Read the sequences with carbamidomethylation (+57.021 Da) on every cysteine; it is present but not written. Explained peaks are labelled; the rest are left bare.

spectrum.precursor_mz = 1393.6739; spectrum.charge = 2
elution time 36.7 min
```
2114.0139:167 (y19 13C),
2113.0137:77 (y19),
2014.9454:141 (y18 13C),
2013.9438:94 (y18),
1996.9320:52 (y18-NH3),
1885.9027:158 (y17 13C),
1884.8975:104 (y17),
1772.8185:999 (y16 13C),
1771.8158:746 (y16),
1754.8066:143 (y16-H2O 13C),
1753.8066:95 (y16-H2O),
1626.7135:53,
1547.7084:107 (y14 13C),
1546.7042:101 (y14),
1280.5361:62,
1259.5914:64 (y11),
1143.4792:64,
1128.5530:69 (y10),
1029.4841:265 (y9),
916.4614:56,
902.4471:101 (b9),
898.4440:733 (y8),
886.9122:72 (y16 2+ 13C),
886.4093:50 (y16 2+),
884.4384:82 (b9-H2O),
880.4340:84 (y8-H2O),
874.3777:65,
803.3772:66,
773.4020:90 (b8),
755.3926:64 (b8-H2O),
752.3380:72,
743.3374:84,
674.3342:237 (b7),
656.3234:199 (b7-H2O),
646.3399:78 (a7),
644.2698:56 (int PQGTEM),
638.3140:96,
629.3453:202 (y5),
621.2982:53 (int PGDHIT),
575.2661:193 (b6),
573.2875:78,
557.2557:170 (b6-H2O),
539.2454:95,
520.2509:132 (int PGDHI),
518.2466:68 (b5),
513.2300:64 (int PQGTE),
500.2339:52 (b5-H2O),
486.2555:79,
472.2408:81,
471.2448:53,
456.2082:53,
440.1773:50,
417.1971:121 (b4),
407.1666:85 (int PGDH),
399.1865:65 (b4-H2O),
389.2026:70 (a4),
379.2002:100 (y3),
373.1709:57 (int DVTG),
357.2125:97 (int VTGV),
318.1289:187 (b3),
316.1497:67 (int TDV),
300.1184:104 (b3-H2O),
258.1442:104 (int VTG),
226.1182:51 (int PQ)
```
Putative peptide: TTDVTGVVELPQGTEMVMPGDHITMK [99%]
Formula: C118H196N30O41S3 | Monoisotopic mass: 2785.3336 Da | Matched intensity: 87% | Bonds covered: 15 of 25 | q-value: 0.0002 | Taxon: Acetivibrio thermocellus | Observed mass: 2785.333 Da | Residues whose order the peaks leave open: T1-D3, P11-Q12, G13-E15, P19-D21, H22-I23, T24-K26

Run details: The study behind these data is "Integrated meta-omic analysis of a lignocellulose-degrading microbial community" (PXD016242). Sample details: organism: SEM1b microbial consortium (Ruminiclostridium thermocellum, Coprothermobacter proteolyticus, Methanothermobacter thermautotrophicus and others); material: cells from culture; medium: spruce cellulose medium; time: 13 h. The proteins underwent trypsin digestion. Acquisition: HCD on Q Exactive.